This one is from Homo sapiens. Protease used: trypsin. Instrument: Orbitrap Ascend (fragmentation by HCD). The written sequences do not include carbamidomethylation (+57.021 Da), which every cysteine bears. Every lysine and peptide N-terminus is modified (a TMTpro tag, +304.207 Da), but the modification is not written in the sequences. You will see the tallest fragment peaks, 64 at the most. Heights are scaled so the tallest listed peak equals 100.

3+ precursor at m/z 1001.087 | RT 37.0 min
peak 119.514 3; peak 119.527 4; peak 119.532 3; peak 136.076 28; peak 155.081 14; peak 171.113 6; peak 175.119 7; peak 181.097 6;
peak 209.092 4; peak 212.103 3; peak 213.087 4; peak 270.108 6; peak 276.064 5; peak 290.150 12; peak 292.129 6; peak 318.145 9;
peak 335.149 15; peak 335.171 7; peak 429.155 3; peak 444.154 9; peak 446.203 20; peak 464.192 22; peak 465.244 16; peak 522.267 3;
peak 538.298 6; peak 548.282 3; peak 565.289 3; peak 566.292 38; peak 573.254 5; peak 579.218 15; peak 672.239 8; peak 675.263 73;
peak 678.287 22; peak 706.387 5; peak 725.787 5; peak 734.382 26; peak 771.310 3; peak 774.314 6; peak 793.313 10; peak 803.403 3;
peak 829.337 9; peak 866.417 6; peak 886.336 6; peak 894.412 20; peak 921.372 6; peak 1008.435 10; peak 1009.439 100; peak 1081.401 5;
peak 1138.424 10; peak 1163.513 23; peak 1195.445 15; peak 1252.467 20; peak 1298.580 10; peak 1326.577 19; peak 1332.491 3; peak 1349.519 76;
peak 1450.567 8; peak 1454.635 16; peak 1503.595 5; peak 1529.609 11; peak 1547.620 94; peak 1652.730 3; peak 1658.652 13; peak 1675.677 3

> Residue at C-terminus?
R, arginine.

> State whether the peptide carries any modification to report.
No.

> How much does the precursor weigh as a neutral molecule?
The expression (m/z − 1.00728) × 3 evaluates to 3000.239 Da.

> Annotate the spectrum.
- 136.076: Imm-Y
- 155.081: int(PG)
- 175.119: y1
- 212.103: int(PGG)
- 213.087: int(DP)
- 270.108: int(DPG)
- 276.064: int(CD)
- 292.129: int(YQ)
- 318.145: int(PGY)
- 335.149: y2
- 429.155: int(PGGGC)
- 444.154: int(PACD)
- 446.203: int(PGYQ)
- 464.192: y3
- 465.244: b1
- 538.298: a2
- 548.282: b2-H2O
- 566.292: b2
- 579.218: y4
- 675.263: y12²⁺
- 678.287: y5
- 706.387: a4
- 725.787: y13²⁺
- 734.382: b4
- 774.314: y14²⁺
- 793.313: y6
- 829.337: y15-H2O²⁺
- 866.417: a5
- 894.412: b5
- 921.372: y7
- 1009.439: b6
- 1081.401: y8
- 1138.424: y9
- 1163.513: b8
- 1195.445: y10
- 1252.467: y11
- 1298.580: a9
- 1326.577: b9
- 1332.491: y12-NH3
- 1349.519: y12
- 1450.567: y13
- 1454.635: b10
- 1529.609: y14-H2O
- 1547.620: y14
- 1652.730: b12
- 1658.652: y15-NH3
- 1675.677: y15

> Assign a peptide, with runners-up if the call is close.
- CTPACDPGYQPTPGGGCQDVDECR: near certain

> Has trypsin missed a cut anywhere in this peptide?
Zero.

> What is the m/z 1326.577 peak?
The identity of the m/z 1326.577 peak is b9: the first 9 residues (CTPACDPGY), charge 1+.